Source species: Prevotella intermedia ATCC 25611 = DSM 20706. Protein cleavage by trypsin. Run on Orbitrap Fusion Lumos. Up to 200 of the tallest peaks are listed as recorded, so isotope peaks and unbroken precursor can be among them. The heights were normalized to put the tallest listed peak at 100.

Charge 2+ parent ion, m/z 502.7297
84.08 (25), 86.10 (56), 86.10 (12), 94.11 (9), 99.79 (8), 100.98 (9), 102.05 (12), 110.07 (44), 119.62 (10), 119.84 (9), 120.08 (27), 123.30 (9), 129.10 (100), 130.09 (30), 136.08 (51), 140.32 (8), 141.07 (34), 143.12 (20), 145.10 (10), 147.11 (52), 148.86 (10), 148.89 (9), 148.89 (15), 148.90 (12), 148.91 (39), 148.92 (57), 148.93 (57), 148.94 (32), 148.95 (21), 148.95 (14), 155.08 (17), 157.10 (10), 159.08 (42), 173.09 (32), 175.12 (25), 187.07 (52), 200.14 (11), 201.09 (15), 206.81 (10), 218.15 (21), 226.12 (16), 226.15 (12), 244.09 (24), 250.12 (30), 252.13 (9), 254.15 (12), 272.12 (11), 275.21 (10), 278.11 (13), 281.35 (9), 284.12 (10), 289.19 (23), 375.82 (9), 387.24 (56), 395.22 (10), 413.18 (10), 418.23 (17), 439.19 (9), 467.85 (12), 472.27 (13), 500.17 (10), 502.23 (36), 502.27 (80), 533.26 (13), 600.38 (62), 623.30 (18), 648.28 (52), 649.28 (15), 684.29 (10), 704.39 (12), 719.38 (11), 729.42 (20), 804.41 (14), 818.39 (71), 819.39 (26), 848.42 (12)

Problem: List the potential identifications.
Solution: GEGLDDEAAK
Est. probability: 99%
Other contenders: none

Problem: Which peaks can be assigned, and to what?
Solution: 84.08 imm(K-NH3), 86.10 imm(L/I), 102.05 imm(E), 129.10 y1-H2O+, 130.09 y1-NH3+, 147.11 y1+, 159.08 a2+, 187.07 b2+, 200.14 y2-H2O+, 218.15 y2+, 244.09 b3+, 272.12 int(EAA), 289.19 y3+, 418.23 y4+, 533.26 y5+, 648.28 y6+, 649.28 y6+ 13C, 818.39 y8+, 819.39 y8+ 13C

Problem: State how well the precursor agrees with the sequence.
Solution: Calculated m/z: 502.7302; error: -1.0 ppm.

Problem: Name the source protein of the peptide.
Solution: Arginine--tRNA ligase (argS, A0A2M8TPC3), residues 220 to 229.

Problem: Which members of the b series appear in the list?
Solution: b2 and b3.